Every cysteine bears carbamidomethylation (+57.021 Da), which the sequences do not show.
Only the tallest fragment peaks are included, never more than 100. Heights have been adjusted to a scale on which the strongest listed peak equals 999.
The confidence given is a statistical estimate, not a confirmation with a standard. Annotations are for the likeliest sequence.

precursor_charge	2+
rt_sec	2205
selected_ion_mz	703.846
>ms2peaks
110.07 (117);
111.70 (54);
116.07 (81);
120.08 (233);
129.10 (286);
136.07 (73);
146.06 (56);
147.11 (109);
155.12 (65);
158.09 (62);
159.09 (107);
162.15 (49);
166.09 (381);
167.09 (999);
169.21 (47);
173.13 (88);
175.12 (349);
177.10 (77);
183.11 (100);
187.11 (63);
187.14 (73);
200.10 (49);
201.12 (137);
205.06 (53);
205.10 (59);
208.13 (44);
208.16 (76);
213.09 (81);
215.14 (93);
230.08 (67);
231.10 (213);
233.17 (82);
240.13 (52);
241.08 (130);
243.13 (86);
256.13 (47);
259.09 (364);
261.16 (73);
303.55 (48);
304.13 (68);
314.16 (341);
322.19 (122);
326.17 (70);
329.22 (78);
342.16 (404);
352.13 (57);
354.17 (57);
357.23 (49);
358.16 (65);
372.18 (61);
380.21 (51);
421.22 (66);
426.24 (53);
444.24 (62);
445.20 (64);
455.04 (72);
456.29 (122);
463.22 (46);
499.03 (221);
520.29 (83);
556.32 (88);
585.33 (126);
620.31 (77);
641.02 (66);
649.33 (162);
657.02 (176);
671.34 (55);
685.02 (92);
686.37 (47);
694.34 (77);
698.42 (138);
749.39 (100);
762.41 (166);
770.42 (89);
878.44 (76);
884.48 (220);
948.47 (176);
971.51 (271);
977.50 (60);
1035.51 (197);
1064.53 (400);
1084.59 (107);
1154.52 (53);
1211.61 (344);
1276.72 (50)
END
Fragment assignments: 175.12 y1+, 421.22 y3+, 520.29 y4+, 649.33 y5+, 762.41 y6+, 948.47 y8+, 1035.51 y9+, 259.09 b2+, 372.18 b3+, 158.09 y1-NH3+, 357.23 y3-CH4SO+, 456.29 y4-CH4SO+, 585.33 y5-CH4SO+, 698.42 y6-CH4SO+, 884.48 y8-CH4SO+, 971.51 y9-CH4SO+, 1084.59 y10-CH4SO+, 241.08 b2-H2O+, 354.17 b3-H2O+, 231.10 a2+
Assignment: EELSGELEVVM(ox)R (confident)
Theoretical neutral mass: 1405.6759 Da; Backbone bonds with an ion: 8 of 11; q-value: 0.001; Precursor neutral mass: 1405.677 Da

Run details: Enzyme: trypsin. Instrument: Q Exactive (fragmentation by HCD).